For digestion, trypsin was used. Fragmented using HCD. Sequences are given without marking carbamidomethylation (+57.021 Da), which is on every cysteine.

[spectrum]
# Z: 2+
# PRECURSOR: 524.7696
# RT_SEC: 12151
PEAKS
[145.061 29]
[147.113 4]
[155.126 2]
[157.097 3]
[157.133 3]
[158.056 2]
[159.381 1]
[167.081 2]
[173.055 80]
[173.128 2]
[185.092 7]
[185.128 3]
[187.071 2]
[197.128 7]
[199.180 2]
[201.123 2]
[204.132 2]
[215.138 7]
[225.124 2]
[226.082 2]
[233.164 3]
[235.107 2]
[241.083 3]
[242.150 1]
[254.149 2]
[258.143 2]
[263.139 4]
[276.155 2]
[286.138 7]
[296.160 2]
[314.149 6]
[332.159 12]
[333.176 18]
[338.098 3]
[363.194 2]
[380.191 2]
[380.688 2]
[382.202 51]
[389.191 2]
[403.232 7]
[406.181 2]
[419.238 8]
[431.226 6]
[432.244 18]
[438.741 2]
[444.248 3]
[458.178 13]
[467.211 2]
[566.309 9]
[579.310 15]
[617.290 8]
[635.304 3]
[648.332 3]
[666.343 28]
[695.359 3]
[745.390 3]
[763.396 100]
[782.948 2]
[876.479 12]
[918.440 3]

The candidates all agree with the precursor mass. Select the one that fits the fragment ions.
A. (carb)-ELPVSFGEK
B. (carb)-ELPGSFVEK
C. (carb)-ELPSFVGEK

(C)

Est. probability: 99%
Ions assigned: 763.396 -> y(7); 173.055 -> b(1); 382.202 -> y(7)++; 145.061 -> a(1); 666.343 -> y(6); 333.176 -> y(3); 432.244 -> y(4); 579.310 -> y(5); 876.479 -> y(8); 332.159 -> int. PSF; 617.290 -> b(5); 286.138 -> b(2); 185.092 -> int. PS; 314.149 -> int. PSF-H2O; 431.226 -> int. PSFV; 147.113 -> y(1); 745.390 -> y(7)-H2O; 157.097 -> int. VG; 648.332 -> y(6)-H2O; 276.155 -> y(2); 235.107 -> int. SF; 258.143 -> a(2); 438.741 -> y(8)++; 167.081 -> int. PS-H2O; 187.071 -> int. GE